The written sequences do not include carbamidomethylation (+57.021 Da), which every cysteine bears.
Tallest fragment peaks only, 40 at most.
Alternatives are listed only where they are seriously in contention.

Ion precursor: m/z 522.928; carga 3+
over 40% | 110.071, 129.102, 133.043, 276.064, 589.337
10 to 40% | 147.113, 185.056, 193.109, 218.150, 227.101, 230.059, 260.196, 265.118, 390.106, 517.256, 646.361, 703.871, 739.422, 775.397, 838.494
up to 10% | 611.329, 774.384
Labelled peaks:
| m/z | ion |
|---|---|
| 110.071 | immonium H |
| 129.102 | y1-H2O |
| 133.043 | a1 |
| 147.113 | y1 |
| 218.150 | y2 |
| 227.101 | int PE |
| 276.064 | b2 |
| 390.106 | b3 |
| 517.256 | precursor-NH3³⁺ |
| 589.337 | y10²⁺ |
| 611.329 | y5 |
| 646.361 | y11²⁺ |
| 703.871 | y12²⁺ |
| 739.422 | y6 |
| 838.494 | y7 |
Interpretation: CDNPEIVKQHQAK [firm, 99%]
PTMs: only the fixed ones; Chemical formula: C65H107N21O22S; Bonds covered: 8 of 12; From protein: Probable malate:quinone oxidoreductase 1 (mqo1, Q88PU7); Position in protein: 273-285; Taxon: Pseudomonas putida

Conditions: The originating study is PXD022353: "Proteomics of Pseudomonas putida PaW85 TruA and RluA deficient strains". The sample was sourced from Pseudomonas putida KT2440. Recorded for this sample: strain: PaW85 (KT2440 isogenic); material: whole cells; genotype: rluA deletion; medium: M9 glucose + casamino acids; time: mid-log phase. Enzymatic digestion was performed using trypsin. Which instrument? LTQ Orbitrap XL.